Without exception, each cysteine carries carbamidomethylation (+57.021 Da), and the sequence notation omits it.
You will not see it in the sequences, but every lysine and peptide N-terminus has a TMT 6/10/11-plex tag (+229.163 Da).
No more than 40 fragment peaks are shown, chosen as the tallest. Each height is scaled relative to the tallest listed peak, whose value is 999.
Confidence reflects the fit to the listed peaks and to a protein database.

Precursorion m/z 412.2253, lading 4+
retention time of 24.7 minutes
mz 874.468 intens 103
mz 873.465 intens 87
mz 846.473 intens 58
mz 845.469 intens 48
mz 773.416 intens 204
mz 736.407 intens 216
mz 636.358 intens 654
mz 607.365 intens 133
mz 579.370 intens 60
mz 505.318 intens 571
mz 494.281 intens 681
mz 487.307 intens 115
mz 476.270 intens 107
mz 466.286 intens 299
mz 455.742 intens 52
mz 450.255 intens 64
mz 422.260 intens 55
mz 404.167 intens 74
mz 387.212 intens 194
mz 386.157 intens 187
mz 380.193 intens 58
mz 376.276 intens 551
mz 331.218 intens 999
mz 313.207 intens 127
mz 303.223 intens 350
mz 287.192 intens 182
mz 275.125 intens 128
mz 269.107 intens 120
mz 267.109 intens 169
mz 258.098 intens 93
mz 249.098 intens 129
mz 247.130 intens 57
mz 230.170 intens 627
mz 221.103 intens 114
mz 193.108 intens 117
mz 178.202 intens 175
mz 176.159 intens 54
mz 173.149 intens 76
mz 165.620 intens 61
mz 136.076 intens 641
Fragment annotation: [(376.28, "y1 +K"), (505.32, "y2 +E"), (636.36, "y3 +M"), (773.42, "y4 +H"), (387.21, "y4++"), (455.74, "y5++ +H"), (331.22, "b1 +T"), (494.28, "b2 +Y"), (607.37, "b3 +L"), (736.41, "b4 +E"), (873.47, "b5 +H"), (487.31, "y2-H2O"), (476.27, "b2-H2O"), (303.22, "a1"), (466.29, "a2"), (579.37, "a3"), (845.47, "a5"), (247.13, "int HH-CO"), (249.10, "int EH-H2O"), (267.11, "int EH"), (269.11, "int HM"), (275.13, "int HH"), (380.19, "int LEH"), (386.16, "int EHH-H2O"), (404.17, "int EHH"), (136.08, "imm(Y)"), (230.17, "intact tag")]
Shortlist:
* TYLEHHMEK	99%
Calculated monoisotopic mass: 1644.8700 Da
Mass error: +1.3 ppm
Share of listed intensity explained: 85%
Bonds covered: 8 of 8
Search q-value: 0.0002
Protein: Arsenite methyltransferase (As3mt, Q91WU5)
Protein positions: 114-122
Species: Mus musculus
Neutral mass: 1644.872 Da

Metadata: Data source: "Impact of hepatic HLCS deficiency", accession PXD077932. Species of origin: Mus musculus. Experimental condition: run type: fraction series; material: liver; genotype: Hlcs floxed; time: 24 h fasted; tmt mix: eGFP-injected control and iCre-injected Hlcs liver knockout; fraction: 2. The proteins underwent trypsin digestion. Mass spectrometer Orbitrap Fusion Lumos, fragmentation HCD.